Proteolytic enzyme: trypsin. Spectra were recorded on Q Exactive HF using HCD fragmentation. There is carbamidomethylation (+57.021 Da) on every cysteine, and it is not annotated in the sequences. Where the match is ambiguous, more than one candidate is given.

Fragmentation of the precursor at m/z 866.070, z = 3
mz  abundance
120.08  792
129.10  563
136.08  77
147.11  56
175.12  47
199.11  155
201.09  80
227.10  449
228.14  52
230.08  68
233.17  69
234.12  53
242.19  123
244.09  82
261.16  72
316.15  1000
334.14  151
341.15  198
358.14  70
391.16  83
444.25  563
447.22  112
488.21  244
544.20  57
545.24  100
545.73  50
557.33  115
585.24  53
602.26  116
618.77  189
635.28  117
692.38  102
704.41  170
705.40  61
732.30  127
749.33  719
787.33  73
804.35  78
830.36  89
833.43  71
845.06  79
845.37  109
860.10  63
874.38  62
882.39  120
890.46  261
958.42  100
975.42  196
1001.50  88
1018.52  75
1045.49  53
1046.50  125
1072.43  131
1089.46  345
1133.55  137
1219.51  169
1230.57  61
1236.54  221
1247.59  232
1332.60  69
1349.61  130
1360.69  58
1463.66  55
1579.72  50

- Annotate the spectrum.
  120.08 = imm(F), 199.11 = int PE-CO, 201.09 = y2-H2O, 227.10 = int PE, 228.14 = int LN, 230.08 = int ND, 233.17 = int FL-CO, 242.19 = int LK, 244.09 = int NE, 261.16 = int FL, 316.15 = y3, 334.14 = int GEF, 341.15 = int PNE, 358.14 = int NDQ, 391.16 = int NEF, 444.25 = y4, 447.22 = int GEFL, 488.21 = b4, 557.33 = y5, 602.26 = int PNEFN, 635.28 = b5, 732.30 = b6-NH3, 749.33 = b6, 890.46 = y8, 975.42 = b8, 1001.50 = y9-NH3, 1018.52 = y9, 1072.43 = b9-NH3, 1089.46 = b9, 1133.55 = y10, 1219.51 = b10-NH3, 1230.57 = y11-NH3, 1236.54 = b10, 1247.59 = y11, 1332.60 = b11-NH3, 1349.61 = b11, 1360.69 = y12, 1463.66 = b12

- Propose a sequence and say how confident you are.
  FPNEFNPENFLNDQGEFLKPEA
Certainty: firm

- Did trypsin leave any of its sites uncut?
  No, none.